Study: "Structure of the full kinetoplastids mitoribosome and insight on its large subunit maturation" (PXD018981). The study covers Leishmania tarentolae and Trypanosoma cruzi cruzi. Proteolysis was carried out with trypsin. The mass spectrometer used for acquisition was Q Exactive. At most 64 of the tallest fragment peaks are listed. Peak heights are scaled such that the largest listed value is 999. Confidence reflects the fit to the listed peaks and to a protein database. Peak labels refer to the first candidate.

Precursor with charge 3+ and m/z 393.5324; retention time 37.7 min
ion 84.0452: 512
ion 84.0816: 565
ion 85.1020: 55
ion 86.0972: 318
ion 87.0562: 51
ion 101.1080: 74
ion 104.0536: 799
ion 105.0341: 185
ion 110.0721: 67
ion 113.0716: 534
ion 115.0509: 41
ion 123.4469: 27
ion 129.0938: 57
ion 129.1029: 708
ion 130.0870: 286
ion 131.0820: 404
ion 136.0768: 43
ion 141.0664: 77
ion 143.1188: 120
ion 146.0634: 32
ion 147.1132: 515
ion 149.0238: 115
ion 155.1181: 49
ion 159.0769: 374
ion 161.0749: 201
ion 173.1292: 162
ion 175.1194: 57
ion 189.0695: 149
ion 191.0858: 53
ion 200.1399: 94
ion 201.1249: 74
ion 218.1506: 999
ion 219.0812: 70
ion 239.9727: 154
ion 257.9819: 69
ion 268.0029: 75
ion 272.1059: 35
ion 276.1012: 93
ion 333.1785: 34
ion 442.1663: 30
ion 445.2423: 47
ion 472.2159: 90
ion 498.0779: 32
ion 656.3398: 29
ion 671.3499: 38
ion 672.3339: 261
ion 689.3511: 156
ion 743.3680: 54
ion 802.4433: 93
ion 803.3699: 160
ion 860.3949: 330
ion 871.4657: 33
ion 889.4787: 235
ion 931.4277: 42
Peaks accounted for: 147.1132 y1 +K; 218.1506 y2 +A; 333.1785 y3 +D; 802.4433 y7; 889.4787 y8 +S; 445.2423 y8 2+; 159.0769 b2 +TG; 129.1029 y1-H2O; 130.0870 y1-NH3; 200.1399 y2-H2O; 201.1249 y2-NH3; 671.3499 y6-H2O; 672.3339 y6-NH3; 871.4657 y8-H2O; 141.0664 b2-H2O; 272.1059 b3-H2O; 131.0820 a2; 161.0749 int GM-CO; 189.0695 int GM; 191.0858 int MS-CO; 219.0812 int MS; 276.1012 int GMS; 472.2159 int ARED; 84.0452 Imm-E-H2O; 84.0816 Imm-K-NH3; 86.0972 Imm-L/I; 101.1080 Imm-K; 104.0536 Imm-M
Possible identities:
* TGMSLAREDAK (0.99)
PTMs: none
Theoretical neutral mass: 1177.5761 Da
Precursor error: -0.6 ppm
Explained intensity: 73%
Source protein: Uncharacterized protein (LtaPh_3120600, A0A640KP81)
Observed mass: 1177.575 Da
Order taken from the database: T1-G2, L5-E8